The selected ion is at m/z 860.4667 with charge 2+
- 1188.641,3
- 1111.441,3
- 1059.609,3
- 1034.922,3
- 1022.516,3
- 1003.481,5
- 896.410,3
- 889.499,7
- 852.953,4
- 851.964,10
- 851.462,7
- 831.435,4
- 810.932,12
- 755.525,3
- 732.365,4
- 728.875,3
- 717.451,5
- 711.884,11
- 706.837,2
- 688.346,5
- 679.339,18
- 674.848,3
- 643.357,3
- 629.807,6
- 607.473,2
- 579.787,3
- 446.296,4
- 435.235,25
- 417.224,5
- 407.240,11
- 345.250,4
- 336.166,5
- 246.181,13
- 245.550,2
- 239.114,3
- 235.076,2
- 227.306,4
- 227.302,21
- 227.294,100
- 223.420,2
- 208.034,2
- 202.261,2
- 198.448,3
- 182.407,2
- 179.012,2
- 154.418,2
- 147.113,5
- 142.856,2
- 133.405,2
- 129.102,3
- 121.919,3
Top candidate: VPTHPEAVGDASLTVVK - 99%
Molecular formula: C76H126N20O25; Monoisotopic mass: 1718.9203 Da; Precursor error: -0.8 ppm; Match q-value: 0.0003; Protein: Versican core protein (VCAN, P13611); Taxon: Homo sapiens; Order not shown by the fragments: P2-T3, G9-D10, A11-L13
Identified fragments:
147.113	y(1)
246.181	y(2)
345.250	y(3)
446.296	y(4)
717.451	y(7)
889.499	y(9)
1059.609	y(11)
1188.641	y(12)
643.357	y(13)^2
711.884	y(14)^2
810.932	y(16)^2
435.235	b(4)
732.365	b(7)
831.435	b(8)
1003.481	b(10)
688.346	b(14)^2
129.102	y(1)-H2O
417.224	b(4)-H2O
679.339	b(14)-H2O^2
728.875	b(15)-H2O^2
407.240	a(4)
851.462	parent-H2O^2
239.114	TH internal
336.166	PTH internal
851.964	parent-H2O^2 M+1

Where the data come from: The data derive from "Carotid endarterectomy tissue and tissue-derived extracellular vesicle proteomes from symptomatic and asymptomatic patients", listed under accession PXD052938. The sample was prepared from Homo sapiens. Proteins were subjected to digestion with trypsin. How were the spectra acquired? On Orbitrap Exploris 480, using HCD.